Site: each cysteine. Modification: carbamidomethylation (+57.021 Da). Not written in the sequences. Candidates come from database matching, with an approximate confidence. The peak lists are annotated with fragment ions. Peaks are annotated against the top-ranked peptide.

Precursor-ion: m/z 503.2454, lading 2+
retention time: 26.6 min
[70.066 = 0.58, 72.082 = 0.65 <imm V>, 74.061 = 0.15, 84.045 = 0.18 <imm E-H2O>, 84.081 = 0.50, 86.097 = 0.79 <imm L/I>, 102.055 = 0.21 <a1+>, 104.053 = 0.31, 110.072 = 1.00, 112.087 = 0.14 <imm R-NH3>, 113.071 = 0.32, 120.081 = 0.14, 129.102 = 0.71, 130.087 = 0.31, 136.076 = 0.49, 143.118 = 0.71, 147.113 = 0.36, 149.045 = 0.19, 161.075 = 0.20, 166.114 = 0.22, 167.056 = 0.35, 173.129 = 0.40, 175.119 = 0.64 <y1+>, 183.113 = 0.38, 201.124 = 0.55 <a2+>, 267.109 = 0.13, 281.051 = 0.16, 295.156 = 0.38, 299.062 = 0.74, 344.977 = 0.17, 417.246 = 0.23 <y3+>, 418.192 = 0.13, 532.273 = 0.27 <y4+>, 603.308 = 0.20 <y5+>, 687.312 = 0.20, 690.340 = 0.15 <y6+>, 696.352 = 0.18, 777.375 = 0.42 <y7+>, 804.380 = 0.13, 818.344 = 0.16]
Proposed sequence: EVSSADLER
Probability correct: 0.99
Next best: none
Mods: none
Precursor error: -1.2 ppm
Intensity explained: 31%
Precursor neutral mass: 1004.476 Da

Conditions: The peptides result from digestion with trypsin. Note that the data were acquired on Q Exactive with HCD fragmentation.